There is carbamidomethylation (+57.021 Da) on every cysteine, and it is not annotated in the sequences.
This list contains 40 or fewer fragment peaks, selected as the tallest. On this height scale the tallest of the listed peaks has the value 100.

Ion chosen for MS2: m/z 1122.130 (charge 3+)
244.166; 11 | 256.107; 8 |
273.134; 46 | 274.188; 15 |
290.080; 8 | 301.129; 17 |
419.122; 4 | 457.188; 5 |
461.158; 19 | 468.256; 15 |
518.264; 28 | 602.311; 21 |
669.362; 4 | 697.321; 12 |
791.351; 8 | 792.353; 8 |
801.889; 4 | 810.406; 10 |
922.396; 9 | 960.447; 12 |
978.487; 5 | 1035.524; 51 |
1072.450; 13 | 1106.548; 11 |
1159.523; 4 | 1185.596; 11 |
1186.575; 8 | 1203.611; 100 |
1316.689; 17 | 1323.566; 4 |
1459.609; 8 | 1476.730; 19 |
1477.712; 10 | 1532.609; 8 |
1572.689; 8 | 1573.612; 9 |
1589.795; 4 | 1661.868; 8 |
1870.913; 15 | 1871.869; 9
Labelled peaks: 244.166: y2 +PK; 468.256: y4 +HS; 697.321: y6 +ND; 810.406: y7 +I; 1035.524: y9 +PQ; 518.264: y9++; 1106.548: y10 +A; 1203.611: y11 +P; 602.311: y11++; 1316.689: y12 +L; 1476.730: y13 +C; 1589.795: y14 +L; 1323.566: y23++; 1532.609: y26++ +CEE; 301.129: b2 +NW; 461.158: b3 +C; 1185.596: y11-H2O; 1186.575: y11-NH3; 273.134: a2; 290.080: CE internal; 419.122: CEE internal
Peptide: NWCEEDMEN[Deamidated]GGCEYLCLPAPQINDHSPK
P(correct): 0.85
Modified residues: deamidation on N9
Molecular formula: C140H206N38O51S4
Monoisotopic mass: 3363.3577 Da
Bond coverage: 13 of 27
From protein: Very low-density lipoprotein receptor (VLDLR, P98155)
Position in protein: 704-731
Organism: Homo sapiens
Residues whose order the peaks leave open: N1-W2, D6-Y14, P20-Q21, N23-D24, H25-S26, P27-K28

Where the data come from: The sample originates from Homo sapiens. The study asks which proteins and pathways depend on ARID1A status in ovarian clear cell carcinoma cell lines. ARID1A wild-type OVCA429 cells with or without CRISPR knockout of ARID1A, and ARID1A-mutant OVISE cells with or without doxycycline-induced wild-type ARID1A expression, were compared by label-free proteomics in biological triplicates. The sample: strain: OVISE; material: cultured cells; genotype: ARID1A mutant with tet-inducible wild-type ARID1A; treatment: doxycycline (ARID1A induction); dose: 1 µg/ml; time: 96 h; medium: RPMI 1640 with 10% fetal calf serum. Proteolysis: trypsin. Fragmentation = HCD.